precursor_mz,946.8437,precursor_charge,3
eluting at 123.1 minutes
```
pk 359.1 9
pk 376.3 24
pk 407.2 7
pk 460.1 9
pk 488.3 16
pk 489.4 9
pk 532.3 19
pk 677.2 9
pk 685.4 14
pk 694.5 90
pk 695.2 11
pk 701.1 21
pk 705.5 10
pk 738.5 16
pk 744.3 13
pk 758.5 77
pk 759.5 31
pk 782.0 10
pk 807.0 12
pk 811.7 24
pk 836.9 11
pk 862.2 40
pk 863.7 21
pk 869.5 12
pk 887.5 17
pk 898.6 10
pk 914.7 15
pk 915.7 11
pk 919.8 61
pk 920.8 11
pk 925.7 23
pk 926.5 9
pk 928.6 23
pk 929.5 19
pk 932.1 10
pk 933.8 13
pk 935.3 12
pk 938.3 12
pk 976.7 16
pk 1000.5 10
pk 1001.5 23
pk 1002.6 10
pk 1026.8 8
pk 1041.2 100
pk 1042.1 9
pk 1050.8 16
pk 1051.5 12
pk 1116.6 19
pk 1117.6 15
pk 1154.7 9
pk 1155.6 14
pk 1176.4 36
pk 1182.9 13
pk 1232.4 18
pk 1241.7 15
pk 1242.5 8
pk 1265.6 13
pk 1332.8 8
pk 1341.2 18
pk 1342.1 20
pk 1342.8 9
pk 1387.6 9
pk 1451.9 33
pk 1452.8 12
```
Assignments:
359.1 b1
376.3 y1
488.3 b2
532.3 y3
685.4 b10-H2O^2
694.5 b10^2
758.5 y5
807.0 b12^2
862.2 y13^2
863.7 b13^2
869.5 y6-H2O
887.5 y6
919.8 y14^2 or b14^2
976.7 b15^2
1000.5 y7
1001.5 b7
1002.6 b7+i
1116.6 b8
1117.6 b8+i
1176.4 y19^2
1182.9 b19^2
1387.6 b10
1451.9 y11
1452.8 y11+i
Possible sequences:
1. (+229.16)-EEPSSIEDRDPQILLEPEGVK(+229.16) (0.99)
Calculated mass: 2837.5064 Da
Bonds covered: 13 of 20
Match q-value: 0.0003
From protein: Fibroblast growth factor receptor substrate 2 (FRS2, Q8WU20)
Measured neutral mass: 2837.509 Da
Residues whose order the peaks leave open: P3-E7, R9-D10, P11-Q12, P17-E18

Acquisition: Taxon: Homo sapiens. Protease: trypsin. Instrument and fragmentation method: Orbitrap Fusion, CID. Low-resolution MS/MS; allow 0.5 m/z on fragment masses.